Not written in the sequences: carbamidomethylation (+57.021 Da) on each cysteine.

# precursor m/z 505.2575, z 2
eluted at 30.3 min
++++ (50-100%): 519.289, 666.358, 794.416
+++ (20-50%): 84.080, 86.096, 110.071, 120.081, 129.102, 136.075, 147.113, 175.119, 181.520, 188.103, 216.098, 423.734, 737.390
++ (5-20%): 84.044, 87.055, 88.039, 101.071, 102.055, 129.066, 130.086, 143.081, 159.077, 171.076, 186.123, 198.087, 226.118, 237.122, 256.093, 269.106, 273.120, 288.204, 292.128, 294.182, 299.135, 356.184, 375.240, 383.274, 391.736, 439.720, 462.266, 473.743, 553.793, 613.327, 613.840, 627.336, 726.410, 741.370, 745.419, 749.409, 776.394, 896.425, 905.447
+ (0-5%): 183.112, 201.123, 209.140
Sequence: NTGAFGSLSR
Probability correct: 0.99
Theoretical neutral mass: 1008.4989 Da
Intensity explained: 50%
Bond coverage: 6 of 9
Protein: C6H2-type domain-containing protein (TGME49_294220, A0A125YZN7)
Location: 227-236
Order not shown by the fragments: N1-T2, S7-S9
Annotated peaks:
86.096  Imm-L/I
87.055  a1
101.071  internal-GA-CO
120.081  Imm-F
129.066  internal-GA
159.077  internal-TG
175.119  y1
183.112  internal-SL-H2O
188.103  a2
198.087  b2-H2O
201.123  internal-SL
216.098  b2
256.093  b3-NH3
273.120  b3
292.128  internal-FGS
439.720  y9-NH3++
462.266  y4
519.289  y5
666.358  y6
737.390  y7
794.416  y8

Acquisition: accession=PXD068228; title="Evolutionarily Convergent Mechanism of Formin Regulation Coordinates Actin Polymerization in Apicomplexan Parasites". Organism of origin: Toxoplasma gondii ME49. Experimental condition: strain: ME49; extract: in-gel tryptic digest. Enzymatic digestion was performed using trypsin. Mass spectrometer used: Orbitrap Eclipse.